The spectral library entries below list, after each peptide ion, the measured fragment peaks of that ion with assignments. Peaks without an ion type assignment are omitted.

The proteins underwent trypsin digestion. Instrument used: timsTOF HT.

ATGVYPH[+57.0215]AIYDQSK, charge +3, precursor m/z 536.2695
(292.140,0.07) "PH[+57.0215] internal"
(345.179,0.04) "y3-NH3"
(362.203,0.05) "y3"
(509.755,0.14) "y8 2+"
(639.802,0.09) "y10 2+"
(640.298,0.10) "y5"
(753.377,0.05) "y6"
(759.382,0.03) "y13-H2O 2+"
(783.387,0.04) "b7"
(824.413,0.06) "y7"
(1018.489,0.05) "y8"
(1115.550,1.00) "y9"
(1278.623,0.40) "y10"
(1377.689,0.14) "y11"
(1434.706,0.96) "y12"
(1535.744,0.10) "y13"
Confidence: 0.90

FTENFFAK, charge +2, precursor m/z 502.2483
(360.154,0.05) "b3-H2O"
(365.216,0.09) "y3"
(373.148,0.06) "ENF-H2O internal"
(391.164,0.07) "ENF internal"
(464.213,0.04) "a4"
(492.211,0.10) "b4"
(512.290,0.07) "y4"
(621.272,0.08) "b5-H2O"
(626.330,0.28) "y5"
(639.274,0.04) "b5"
(737.366,0.10) "y6-H2O"
(738.352,0.05) "y6-NH3"
(755.370,1.00) "y6"
(838.408,0.14) "y7-H2O"
(856.420,0.99) "y7"
Confidence: 0.99

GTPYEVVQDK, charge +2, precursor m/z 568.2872
(373.174,0.01) "y3-NH3"
(390.169,0.03) "PYE internal"
(390.195,0.02) "y3"
(559.283,0.04) "p-H2O 2+"
(588.304,0.02) "PYEVV internal"
(588.336,0.09) "y5"
(699.367,0.02) "y6-H2O"
(717.380,0.21) "y6"
(880.443,0.19) "y7"
(959.488,0.02) "y8-H2O"
(977.496,1.00) "y8"
Confidence: 0.99

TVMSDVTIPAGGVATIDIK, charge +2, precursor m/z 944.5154
(334.107,0.02) "MSD internal"
(375.224,0.02) "y3"
(419.199,0.03) "b4"
(516.211,0.11) "b5-H2O"
(534.224,0.09) "b5"
(589.364,0.02) "y5"
(615.280,0.10) "b6-H2O"
(633.289,0.12) "b6"
(660.396,0.04) "y6"
(716.330,0.19) "b7-H2O"
(734.341,0.12) "b7"
(816.486,0.02) "y8"
(829.411,0.41) "b8-H2O"
(847.427,0.19) "b8"
(873.505,0.06) "y9"
(1041.594,1.00) "y11"
(1154.686,0.04) "y12"
(1255.726,0.09) "y13"
(1687.901,0.05) "y17"
Confidence: 0.99